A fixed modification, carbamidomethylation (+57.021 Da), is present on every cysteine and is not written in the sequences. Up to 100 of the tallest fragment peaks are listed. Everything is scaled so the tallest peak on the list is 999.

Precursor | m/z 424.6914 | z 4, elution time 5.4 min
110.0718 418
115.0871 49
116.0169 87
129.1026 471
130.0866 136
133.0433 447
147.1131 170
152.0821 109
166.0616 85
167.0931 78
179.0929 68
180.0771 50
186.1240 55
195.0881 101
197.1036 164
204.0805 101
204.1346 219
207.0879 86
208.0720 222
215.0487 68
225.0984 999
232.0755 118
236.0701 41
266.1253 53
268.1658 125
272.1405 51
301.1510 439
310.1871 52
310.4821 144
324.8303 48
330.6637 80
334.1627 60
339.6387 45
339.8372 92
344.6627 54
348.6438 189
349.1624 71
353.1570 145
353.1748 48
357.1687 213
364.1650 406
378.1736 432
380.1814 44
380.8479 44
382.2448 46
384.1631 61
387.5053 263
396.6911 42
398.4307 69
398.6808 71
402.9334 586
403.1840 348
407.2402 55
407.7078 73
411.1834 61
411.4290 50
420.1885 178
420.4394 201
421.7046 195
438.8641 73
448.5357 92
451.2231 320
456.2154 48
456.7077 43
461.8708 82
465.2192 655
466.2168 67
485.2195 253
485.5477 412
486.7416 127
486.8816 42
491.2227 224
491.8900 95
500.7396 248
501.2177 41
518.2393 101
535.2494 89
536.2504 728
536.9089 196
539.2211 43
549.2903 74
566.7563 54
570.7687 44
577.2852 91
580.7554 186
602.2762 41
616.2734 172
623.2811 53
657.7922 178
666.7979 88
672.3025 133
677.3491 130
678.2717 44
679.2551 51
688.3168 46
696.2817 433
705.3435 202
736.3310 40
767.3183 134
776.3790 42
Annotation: 110.0718 is immonium H; 129.1026 is y1-H2O; 130.0866 is y1-NH3; 133.0433 is immonium C(cam); 147.1131 is y1; 186.1240 is y2-H2O; 197.1036 is a2; 204.0805 is AC-CO internal; 204.1346 is y2; 207.0879 is b2-H2O; 225.0984 is b2; 232.0755 is AC internal; 266.1253 is HQ internal; 310.4821 is b8(3+); 334.1627 is b9(3+); 339.6387 is y6-H2O(2+); 348.6438 is y6(2+); 353.1570 is b3; 364.1650 is y3; 384.1631 is y7(2+); 387.5053 is b10(3+); 396.6911 is b7(2+); 402.9334 is y14(4+); 403.1840 is y14(4+) isotope; 411.1834 is b11(3+); 420.1885 is parent-H2O(4+); 420.4394 is parent-NH3(4+); 448.5357 is y12(3+); 456.2154 is b8-H2O(2+); 456.7077 is b8-NH3(2+); 491.2227 is y13(3+); 500.7396 is b9(2+); 501.2177 is y9(2+); 518.2393 is y5-H2O; 536.2504 is y5; 536.9089 is y14(3+); 539.2211 is b5; 580.7554 is b10(2+); 616.2734 is b11(2+); 657.7922 is b12-H2O(2+); 666.7979 is b12(2+); 672.3025 is y12(2+); 678.2717 is y6-H2O; 679.2551 is y6-NH3; 696.2817 is y6; 736.3310 is y13(2+); 767.3183 is y7
Proposed peptide: SHQGERPHACATCGK
P(correct): 0.99
Mods: only the fixed ones; Error: -0.0 ppm; Bond coverage: 13 of 14; Source protein: Zinc finger protein 672 (ZNF672, Q499Z4); Residues: 276-290; Species: Homo sapiens; Stretches of unproven order: G4-E5

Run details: The sample originates from Homo sapiens. Sample conditions: strain: U2OS; material: cells; method: Q Exactive HF; fraction: F3. Proteolysis was carried out with trypsin. Peptides were fragmented with HCD.